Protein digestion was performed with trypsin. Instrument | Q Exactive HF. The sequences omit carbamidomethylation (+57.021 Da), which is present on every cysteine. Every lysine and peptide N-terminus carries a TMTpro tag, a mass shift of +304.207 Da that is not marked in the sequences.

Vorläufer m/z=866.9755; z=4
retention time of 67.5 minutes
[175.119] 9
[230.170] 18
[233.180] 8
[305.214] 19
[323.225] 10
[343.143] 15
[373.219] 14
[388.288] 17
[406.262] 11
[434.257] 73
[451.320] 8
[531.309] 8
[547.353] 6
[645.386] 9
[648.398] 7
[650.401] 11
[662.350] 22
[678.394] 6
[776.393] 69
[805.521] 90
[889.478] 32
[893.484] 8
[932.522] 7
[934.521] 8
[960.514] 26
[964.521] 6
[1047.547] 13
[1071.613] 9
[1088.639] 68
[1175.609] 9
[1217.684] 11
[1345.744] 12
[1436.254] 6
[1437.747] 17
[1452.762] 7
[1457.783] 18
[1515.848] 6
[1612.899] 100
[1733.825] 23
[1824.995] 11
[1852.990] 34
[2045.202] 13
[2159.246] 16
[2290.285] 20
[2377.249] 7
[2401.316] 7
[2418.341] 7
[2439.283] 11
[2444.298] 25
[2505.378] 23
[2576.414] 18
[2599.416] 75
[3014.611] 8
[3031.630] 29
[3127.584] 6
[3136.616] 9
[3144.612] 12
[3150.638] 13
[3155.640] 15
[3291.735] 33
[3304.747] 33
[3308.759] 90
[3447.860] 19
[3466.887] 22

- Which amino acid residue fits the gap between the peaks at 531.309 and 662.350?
  The peaks are 131.041 apart, matching methionine (M) with residue mass 131.040.

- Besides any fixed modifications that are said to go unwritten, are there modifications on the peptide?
  No, nothing to report.

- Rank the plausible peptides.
  1. EPMNLASQMNKPGIQEPADKPTR, probability 99%

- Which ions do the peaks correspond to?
  175.12 -> y1 | 305.21 -> tag ion | 343.14 -> int PMN | 373.22 -> y3 | 406.26 -> a1 | 434.26 -> b1 | 531.31 -> b2 | 547.35 -> int NK | 645.39 -> int DKP | 662.35 -> b3 | 678.39 -> int MNK | 776.39 -> b4 | 805.52 -> y4 | 889.48 -> b5 | 932.52 -> a6 | 960.51 -> b6 | 1047.55 -> b7 | 1071.61 -> y7-NH3 | 1088.64 -> y7 | 1175.61 -> b8 | 1217.68 -> y8 | 1345.74 -> y9 | 1515.85 -> y11 | 1612.90 -> y12 | 1825.00 -> a11 | 1852.99 -> b11 | 2045.20 -> y13 | 2159.25 -> y14 | 2290.29 -> y15 | 2377.25 -> b16 | 2401.32 -> y16-NH3 | 2418.34 -> y16 | 2505.38 -> y17 | 2576.41 -> y18 | 3014.61 -> y22-NH3 | 3031.63 -> y22

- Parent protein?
  Protein SCAI (Scai, A0A8I6GB80), residues 308 to 330.